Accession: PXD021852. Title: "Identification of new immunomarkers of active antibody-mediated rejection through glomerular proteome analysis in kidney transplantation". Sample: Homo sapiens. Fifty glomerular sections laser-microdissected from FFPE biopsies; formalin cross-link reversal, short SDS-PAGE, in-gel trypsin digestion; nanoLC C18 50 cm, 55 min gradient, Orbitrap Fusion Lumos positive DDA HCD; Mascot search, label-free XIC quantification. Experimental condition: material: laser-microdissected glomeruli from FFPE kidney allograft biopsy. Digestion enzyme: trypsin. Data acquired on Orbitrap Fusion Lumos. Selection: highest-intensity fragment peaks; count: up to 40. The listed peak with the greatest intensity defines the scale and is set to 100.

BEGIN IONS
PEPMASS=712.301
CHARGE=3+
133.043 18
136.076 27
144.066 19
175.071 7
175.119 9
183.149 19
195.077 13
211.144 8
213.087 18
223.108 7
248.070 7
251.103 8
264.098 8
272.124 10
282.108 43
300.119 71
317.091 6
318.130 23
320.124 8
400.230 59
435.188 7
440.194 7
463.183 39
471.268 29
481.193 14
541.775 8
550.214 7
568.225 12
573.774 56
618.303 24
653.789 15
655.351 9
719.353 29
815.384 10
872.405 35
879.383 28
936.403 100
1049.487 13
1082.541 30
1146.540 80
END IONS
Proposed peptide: [Acetyl]-TSSYSSSSC[Carbamidomethyl]PLGC[Carbamidomethyl]TM[Oxidation]APGAR 0.99
Monoisotopic mass: 2133.8765 Da
Matched intensity: 90%
Bond coverage: 14 of 19
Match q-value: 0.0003
Stretches of unproven order: P17-A19
Fragment ions:
- 936.40: y9
- 1146.54: y11
- 300.12: b3-H2O
- 400.23: y4
- 573.77: y11(2+)
- 463.18: b4-H2O
- 872.41: y9-CH4SO
- 1082.54: y11-CH4SO
- 471.27: y5
- 719.35: y7
- 879.38: y8
- 136.08: immonium Y
- 618.30: y6
- 318.13: b3
- 144.07: b1
- 183.15: PL-CO internal
- 213.09: b2-H2O
- 133.04: immonium C(cam)
- 653.79: y12(2+)
- 481.19: b4
- 1049.49: y10
- 568.23: b5
- 815.38: y8-CH4SO
- 175.12: y1
- 655.35: y7-CH4SO
- 211.14: PL internal
- 541.78: y11-CH4SO(2+)
- 251.10: SY internal
- 550.21: b5-H2O
- 223.11: SY-CO internal
- 248.07: SC[Carbamidomethyl] internal
- 175.07: SS internal
- 440.19: y8(2+)